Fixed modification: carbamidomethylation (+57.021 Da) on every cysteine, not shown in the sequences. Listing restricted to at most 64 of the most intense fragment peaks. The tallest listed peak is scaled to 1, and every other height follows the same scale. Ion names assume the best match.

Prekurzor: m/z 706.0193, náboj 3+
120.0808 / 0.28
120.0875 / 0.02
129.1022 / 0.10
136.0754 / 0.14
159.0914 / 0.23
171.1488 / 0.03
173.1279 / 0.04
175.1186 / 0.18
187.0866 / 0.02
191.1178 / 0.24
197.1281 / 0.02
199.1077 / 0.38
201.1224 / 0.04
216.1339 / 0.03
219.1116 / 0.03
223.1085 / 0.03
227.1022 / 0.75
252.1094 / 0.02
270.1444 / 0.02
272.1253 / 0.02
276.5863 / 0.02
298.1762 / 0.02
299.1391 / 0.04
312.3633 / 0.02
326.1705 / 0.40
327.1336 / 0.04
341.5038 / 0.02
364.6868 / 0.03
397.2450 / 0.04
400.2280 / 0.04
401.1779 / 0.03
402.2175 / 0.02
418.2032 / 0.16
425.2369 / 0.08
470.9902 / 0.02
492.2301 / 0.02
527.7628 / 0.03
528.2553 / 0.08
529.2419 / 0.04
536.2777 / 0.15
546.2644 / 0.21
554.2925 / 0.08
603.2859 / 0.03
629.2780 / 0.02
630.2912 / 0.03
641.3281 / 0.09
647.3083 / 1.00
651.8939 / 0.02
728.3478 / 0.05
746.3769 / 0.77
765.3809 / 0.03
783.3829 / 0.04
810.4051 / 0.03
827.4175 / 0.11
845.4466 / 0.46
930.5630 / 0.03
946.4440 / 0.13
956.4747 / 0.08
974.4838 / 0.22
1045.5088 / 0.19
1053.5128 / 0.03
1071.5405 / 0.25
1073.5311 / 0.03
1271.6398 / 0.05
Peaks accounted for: 175.1186 is y1 +R, 418.2032 is y3 +NE, 546.2644 is y4 +Q, 647.3083 is y5 +T, 746.3769 is y6 +V, 845.4466 is y7 +V, 974.4838 is y8 +E, 1071.5405 is y9 +P, 536.2777 is y9(2+), 219.1116 is b2 +AF, 492.2301 is b4 +WS, 783.3829 is b6 +KY, 946.4440 is b7 +Y, 1045.5088 is b8 +V, 401.1779 is y3-NH3, 528.2553 is y4-H2O, 529.2419 is y4-NH3, 630.2912 is y5-NH3, 364.6868 is y6-H2O(2+), 956.4747 is y8-H2O, 527.7628 is y9-NH3(2+), 603.2859 is b5-NH3, 765.3809 is b6-H2O, 191.1178 is a2, 173.1279 is internal VT-CO, 197.1281 is internal VP, 199.1077 is internal PE-CO, 201.1224 is internal VT, 216.1339 is internal SK, 227.1022 is internal PE, 299.1391 is internal YY-CO, 326.1705 is internal VPE, 327.1336 is internal YY, 425.2369 is internal VPEV, 554.2925 is internal KYYV, 120.0808 is imm. F, 136.0754 is imm. Y, 159.0914 is imm. W
First choice: AFWSKYYVPEVVTQNER [99%]
Monoisotopic mass: 2115.0425 Da | Precursor error: -3.1 ppm | Cleavages seen: 12 of 16 | Protein: N-acetyllactosaminide beta-1,3-N-acetylglucosaminyltransferase 3 (B3GNT3, Q9Y2A9) | Residues: 247-263 | Species: Homo sapiens | Neutral mass: 2115.036 Da

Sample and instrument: The specimen is from Homo sapiens. The digestion used trypsin. How were the ions fragmented? By HCD.